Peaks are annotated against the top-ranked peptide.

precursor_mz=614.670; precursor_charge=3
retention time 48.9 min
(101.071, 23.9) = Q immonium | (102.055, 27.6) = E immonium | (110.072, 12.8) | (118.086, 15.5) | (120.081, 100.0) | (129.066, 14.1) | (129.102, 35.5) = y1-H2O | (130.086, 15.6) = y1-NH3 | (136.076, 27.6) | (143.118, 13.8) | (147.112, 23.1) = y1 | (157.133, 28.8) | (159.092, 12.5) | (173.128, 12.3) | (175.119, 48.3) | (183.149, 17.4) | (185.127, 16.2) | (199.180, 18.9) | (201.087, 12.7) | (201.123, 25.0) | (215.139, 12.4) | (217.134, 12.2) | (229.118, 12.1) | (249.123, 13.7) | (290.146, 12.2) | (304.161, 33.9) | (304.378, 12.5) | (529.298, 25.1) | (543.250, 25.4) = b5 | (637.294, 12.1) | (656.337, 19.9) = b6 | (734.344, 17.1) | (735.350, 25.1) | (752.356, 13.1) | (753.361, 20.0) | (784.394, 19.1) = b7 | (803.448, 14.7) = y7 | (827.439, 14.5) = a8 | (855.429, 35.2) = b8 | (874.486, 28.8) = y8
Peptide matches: {"ARADELQAIAEATEILK": "fairly confident, 90%"}
PTMs: none; Molecular formula: C79H136N22O28; Monoisotopic mass: 1840.9894 Da; Intensity explained: 32%; Observed mass: 1840.988 Da

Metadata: In terms of species, the sample is from Prorocentrum donghaiense. Sample conditions: material: cells (field phytoplankton); setting: coastal sea, dinoflagellate bloom area; extract: tryptic peptides, high-pH reversed-phase fraction. Cleaved with trypsin. Peptides were fragmented with HCD and the spectra were recorded on Q Exactive HF.